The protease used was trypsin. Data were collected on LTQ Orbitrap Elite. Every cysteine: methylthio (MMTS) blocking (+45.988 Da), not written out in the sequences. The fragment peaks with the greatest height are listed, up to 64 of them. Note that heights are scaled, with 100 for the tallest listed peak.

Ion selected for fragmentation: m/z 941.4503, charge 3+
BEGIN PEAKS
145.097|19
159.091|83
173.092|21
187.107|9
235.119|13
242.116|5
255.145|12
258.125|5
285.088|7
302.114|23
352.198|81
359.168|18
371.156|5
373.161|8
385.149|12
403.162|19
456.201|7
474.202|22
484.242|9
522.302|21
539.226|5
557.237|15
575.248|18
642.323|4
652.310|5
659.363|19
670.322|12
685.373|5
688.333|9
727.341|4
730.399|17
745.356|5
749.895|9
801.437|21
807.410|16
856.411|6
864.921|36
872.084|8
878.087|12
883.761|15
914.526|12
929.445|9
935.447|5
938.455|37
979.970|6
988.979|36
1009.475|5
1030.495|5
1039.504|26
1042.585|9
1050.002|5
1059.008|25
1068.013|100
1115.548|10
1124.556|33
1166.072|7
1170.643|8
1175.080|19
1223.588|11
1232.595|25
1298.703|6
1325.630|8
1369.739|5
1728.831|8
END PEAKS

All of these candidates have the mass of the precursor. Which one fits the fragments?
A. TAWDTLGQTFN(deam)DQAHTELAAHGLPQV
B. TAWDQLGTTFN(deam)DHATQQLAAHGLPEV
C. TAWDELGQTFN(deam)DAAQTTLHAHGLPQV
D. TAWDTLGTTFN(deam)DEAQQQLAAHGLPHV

Candidate D. The matched b and y ions number 12 for A, 6 for B, 6 for C and 30 for D.

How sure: very strong
Fragment annotation: 1068.013: y(20) 2+; 159.091: Imm-W; 352.198: y(3); 938.455: y(17) 2+; 988.979: y(18) 2+; 864.921: y(16) 2+; 1124.556: y(21) 2+; 1039.504: y(19) 2+; 1232.595: y(23) 2+; 1059.008: y(20)-H2O 2+; 302.114: internal WD; 474.202: b(4); 522.302: y(5); 173.092: b(2); 801.437: y(8); 403.162: internal WDT; 659.363: y(6); 1175.080: y(22) 2+; 145.097: a(2); 359.168: b(3); 575.248: b(5); 730.399: y(7); 807.410: y(15) 2+; 557.237: b(5)-H2O; 235.119: internal PH; 670.322: b(6)-H2O; 385.149: internal WDT-H2O; 914.526: y(9); 255.145: y(2); 1223.588: y(23)-H2O 2+; 1115.548: y(21)-H2O 2+; 929.445: b(9)-H2O; 688.333: b(6); 1042.585: y(10); 749.895: y(14) 2+; 1170.643: y(11); 1325.630: y(24) 2+; 1728.831: y(16); 1166.072: y(22)-H2O 2+; 1298.703: y(12); 979.970: y(18)-H2O 2+; 856.411: y(16)-NH3 2+; 1369.739: y(13); 258.125: internal AW; 685.373: y(13) 2+; 1030.495: y(19)-H2O 2+; 935.447: prec-H2O 3+; 745.356: b(7); 727.341: b(7)-H2O